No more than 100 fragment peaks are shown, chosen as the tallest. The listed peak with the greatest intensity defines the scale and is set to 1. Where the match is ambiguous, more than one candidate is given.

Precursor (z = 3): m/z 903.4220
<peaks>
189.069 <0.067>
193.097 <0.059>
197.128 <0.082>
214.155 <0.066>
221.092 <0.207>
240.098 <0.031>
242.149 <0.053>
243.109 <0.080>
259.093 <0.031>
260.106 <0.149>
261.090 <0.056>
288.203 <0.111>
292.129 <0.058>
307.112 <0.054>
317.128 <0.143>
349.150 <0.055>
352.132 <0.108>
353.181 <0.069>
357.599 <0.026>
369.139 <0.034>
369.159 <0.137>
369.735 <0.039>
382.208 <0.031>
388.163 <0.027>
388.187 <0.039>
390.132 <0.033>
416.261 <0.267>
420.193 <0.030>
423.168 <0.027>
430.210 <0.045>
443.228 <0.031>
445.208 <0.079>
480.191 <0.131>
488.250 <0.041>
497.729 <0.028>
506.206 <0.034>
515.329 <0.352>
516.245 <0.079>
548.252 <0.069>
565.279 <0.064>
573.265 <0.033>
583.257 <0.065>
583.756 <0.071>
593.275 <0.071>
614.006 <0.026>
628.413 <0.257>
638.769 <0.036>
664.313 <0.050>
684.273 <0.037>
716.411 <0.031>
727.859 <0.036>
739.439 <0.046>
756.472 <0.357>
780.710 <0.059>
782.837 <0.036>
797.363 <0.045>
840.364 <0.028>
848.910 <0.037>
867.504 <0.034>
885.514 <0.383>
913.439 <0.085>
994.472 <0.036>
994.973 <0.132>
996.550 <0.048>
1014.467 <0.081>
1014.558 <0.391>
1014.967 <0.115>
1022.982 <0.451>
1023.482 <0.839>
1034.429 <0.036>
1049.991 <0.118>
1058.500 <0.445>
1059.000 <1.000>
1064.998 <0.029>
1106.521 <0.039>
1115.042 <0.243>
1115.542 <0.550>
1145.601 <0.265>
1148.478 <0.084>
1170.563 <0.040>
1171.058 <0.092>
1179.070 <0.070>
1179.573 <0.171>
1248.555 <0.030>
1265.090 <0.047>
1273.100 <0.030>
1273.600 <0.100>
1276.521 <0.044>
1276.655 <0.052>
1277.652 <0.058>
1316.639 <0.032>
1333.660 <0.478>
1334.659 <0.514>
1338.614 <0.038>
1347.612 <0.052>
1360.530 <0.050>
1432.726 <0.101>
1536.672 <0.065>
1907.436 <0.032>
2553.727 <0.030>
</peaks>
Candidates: unknown
Measured neutral mass: 2707.244 Da

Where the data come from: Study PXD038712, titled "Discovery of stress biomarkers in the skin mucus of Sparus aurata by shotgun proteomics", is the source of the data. In terms of species, the sample is from Sparus aurata. Sample conditions: material: skin mucus; treatment: hypoxia. Digestion enzyme: trypsin. Acquisition was done on Q Exactive.